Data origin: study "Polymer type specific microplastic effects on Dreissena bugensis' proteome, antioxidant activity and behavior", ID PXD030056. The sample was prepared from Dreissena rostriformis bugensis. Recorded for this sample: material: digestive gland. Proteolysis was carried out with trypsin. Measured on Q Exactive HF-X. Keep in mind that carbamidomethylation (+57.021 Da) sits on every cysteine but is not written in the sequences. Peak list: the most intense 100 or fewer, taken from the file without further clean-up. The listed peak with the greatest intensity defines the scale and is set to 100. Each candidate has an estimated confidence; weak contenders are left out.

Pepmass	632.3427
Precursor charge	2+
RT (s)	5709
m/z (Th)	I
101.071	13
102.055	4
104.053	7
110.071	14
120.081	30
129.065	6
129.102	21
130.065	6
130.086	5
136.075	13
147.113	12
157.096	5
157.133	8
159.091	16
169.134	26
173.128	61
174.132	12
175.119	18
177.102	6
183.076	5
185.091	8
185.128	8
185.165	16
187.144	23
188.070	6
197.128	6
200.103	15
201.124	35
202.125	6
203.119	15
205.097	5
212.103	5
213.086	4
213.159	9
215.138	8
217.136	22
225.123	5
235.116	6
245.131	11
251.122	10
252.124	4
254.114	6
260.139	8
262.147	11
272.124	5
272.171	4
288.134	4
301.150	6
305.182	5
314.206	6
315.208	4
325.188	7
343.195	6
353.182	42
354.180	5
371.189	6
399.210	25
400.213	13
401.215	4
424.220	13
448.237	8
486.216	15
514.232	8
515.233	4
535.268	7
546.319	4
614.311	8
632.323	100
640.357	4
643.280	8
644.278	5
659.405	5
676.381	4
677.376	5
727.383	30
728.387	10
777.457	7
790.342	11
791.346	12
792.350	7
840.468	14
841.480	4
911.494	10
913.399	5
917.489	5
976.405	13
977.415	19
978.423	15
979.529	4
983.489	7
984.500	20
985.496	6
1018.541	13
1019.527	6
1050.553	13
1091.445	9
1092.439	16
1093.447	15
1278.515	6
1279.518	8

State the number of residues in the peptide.
Its length is 11 residues.

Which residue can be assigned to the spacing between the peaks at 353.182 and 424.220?
The residue mass of alanine (A) is 71.037, which matches the gap of 71.038.

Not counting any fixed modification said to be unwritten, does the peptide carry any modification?
Yes, it has cyclisation to pyroglutamate on the N-terminus.

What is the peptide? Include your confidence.
[Gln->pyro-Glu]-QIQAISNTLHR (confident, 99%)

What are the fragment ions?
y(1) +R = 175.119; y(5) = 640.357; y(6) +S = 727.383; y(7) +I = 840.468; b(2) +[Gln->pyro-Glu]-QI = 225.123; b(3) +Q = 353.182; b(4) +A = 424.220; a(2) = 197.128; a(3) = 325.188; Q immonium = 101.071; H immonium = 110.071; y(6)+i = 728.387